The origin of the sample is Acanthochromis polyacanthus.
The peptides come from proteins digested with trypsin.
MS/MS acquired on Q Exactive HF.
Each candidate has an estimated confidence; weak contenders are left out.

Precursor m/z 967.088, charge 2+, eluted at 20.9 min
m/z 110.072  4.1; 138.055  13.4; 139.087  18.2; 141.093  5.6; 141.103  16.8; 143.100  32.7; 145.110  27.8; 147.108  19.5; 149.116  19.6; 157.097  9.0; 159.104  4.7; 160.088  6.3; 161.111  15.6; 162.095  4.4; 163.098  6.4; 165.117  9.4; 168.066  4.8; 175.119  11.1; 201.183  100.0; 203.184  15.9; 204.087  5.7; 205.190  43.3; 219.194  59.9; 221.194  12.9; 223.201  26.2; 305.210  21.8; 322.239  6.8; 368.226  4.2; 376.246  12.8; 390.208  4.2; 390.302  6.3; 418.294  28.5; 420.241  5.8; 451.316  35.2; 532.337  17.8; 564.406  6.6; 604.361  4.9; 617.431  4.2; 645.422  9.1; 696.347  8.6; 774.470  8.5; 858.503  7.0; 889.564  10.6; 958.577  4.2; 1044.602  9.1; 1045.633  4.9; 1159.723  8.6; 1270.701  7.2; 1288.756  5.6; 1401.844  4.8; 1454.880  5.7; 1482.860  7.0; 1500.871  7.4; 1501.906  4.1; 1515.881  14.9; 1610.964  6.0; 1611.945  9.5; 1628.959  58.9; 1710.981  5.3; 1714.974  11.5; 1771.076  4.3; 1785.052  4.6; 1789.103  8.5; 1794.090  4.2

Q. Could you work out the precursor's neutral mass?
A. Multiplying (m/z − 1.00728) by 2 gives a neutral mass of 1932.161 Da.

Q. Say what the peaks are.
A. 451.316 = y1, 564.406 = y2, 889.564 = y5, 1159.723 = y7, 1288.756 = y8, 1401.844 = y9, 1515.881 = y10, 418.294 = b1, 532.337 = b2, 645.422 = b3, 774.470 = b4, 1044.602 = b6, 1270.701 = b8, 1482.860 = b10, 390.302 = a1, 617.431 = a3, 958.577 = prec-17(2+), 305.210 = tag ion

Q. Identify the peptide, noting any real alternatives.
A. (itraq8)-LNIENRPEVLK(itraq8) (99%)

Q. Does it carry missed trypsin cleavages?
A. Missed sites: 0.